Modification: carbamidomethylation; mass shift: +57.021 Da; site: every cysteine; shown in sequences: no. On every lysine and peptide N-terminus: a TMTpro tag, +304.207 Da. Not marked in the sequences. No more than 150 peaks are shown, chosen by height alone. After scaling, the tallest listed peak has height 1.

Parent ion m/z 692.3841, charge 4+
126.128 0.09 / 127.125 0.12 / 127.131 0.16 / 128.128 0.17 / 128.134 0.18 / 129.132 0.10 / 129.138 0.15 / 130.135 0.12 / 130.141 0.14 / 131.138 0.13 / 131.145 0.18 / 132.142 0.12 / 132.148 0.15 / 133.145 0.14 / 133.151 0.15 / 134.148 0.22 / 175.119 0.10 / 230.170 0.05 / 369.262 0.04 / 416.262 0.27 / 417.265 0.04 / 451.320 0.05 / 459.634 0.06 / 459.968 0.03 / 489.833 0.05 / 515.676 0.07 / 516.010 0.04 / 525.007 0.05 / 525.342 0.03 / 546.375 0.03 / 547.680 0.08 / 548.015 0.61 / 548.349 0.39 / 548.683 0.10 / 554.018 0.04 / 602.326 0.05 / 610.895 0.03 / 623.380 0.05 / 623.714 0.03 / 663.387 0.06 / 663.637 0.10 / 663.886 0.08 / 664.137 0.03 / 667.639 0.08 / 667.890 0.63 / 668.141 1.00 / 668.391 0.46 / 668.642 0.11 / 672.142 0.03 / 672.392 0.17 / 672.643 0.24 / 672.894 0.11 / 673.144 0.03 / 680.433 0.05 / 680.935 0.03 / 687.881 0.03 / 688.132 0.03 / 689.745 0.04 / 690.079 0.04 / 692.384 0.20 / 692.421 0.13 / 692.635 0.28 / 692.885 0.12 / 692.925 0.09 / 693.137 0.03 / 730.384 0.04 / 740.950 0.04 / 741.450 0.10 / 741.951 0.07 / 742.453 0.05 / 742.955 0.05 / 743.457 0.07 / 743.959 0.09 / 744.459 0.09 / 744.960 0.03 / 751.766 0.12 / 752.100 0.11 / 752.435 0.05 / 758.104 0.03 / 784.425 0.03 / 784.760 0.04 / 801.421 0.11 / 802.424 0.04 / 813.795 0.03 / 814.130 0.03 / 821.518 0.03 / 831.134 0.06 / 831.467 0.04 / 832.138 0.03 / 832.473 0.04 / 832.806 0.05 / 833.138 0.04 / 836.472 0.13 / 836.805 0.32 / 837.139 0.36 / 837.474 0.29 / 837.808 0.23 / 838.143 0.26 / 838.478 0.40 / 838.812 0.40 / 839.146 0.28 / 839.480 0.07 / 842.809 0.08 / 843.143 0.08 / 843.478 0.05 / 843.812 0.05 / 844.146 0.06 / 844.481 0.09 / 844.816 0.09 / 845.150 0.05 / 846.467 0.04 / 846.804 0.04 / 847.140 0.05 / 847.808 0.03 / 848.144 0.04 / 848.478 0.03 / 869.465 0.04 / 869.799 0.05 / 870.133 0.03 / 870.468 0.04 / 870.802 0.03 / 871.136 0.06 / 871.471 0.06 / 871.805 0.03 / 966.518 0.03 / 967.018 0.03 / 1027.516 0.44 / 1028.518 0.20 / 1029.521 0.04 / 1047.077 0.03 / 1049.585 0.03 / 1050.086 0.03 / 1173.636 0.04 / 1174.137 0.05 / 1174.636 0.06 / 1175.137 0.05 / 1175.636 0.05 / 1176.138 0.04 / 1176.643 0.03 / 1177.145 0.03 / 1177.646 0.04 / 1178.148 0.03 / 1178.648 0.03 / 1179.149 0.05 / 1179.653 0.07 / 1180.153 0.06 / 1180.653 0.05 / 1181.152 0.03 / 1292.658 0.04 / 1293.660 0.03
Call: KLQLERPVS[Phospho]PEAQADLQR (confident)
Elemental formula: C105[13C]14H203N30[15N]4O38P
Calculated mass: 2765.5086 Da
Intensity explained: 46%
Backbone bonds with an ion: 12 of 17
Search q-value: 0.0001
Source protein: NHS-like protein 3 (Nhsl3, A2A7S8)
Location: 901-918
Ions assigned: 126.13: tag reporter, 127.13: tag reporter, 127.13: tag reporter, 128.13: tag reporter, 128.13: tag reporter, 129.13: tag reporter, 129.14: tag reporter, 130.14: tag reporter, 130.14: tag reporter, 131.14: tag reporter, 131.15: tag reporter, 132.14: tag reporter, 132.15: tag reporter, 133.15: tag reporter, 133.15: tag reporter, 134.15: tag reporter, 175.12: y1, 369.26: b1^2+, 416.26: y3, 417.27: y3 iso1, 459.63: b6^3+, 459.97: b6^3+ iso1, 489.83: b3^2+, 525.01: b8^3+, 525.34: b8^3+ iso1, 546.38: b4^2+, 602.33: y5, 610.90: b5^2+, 667.89: parent-H3PO4^4+, 668.14: parent-H3PO4^4+ iso1, 668.39: parent-H3PO4^4+ iso2, 668.64: parent-H3PO4^4+ iso3, 680.43: b6-NH3^2+, 680.94: b6-NH3^2+ iso1, 687.88: parent-H2O^4+, 688.13: parent-NH3^4+, 692.38: parent^4+, 692.64: parent^4+ iso1, 692.89: parent^4+ iso2, 693.14: parent^4+ iso3, 730.38: y6, 784.43: b15^3+, 784.76: b15^3+ iso1, 801.42: y7, 802.42: y7 iso1, 821.52: b9-H3PO4^2+, 966.52: y17-H3PO4^2+, 967.02: y17-H3PO4^2+ iso1, 1027.52: y9, 1028.52: y9 iso1, 1029.52: y9 iso2, 1292.66: y12-H3PO4, 1293.66: y12-H3PO4 iso1

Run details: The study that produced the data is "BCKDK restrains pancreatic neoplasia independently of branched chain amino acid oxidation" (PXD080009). Organism of origin: Mus musculus. Experimental condition: material: pancreas tissue; extract: phosphopeptide enrichment (Fe-NTA). Proteolysis: trypsin. Fragment spectra were generated by HCD and measured on Orbitrap Fusion Lumos.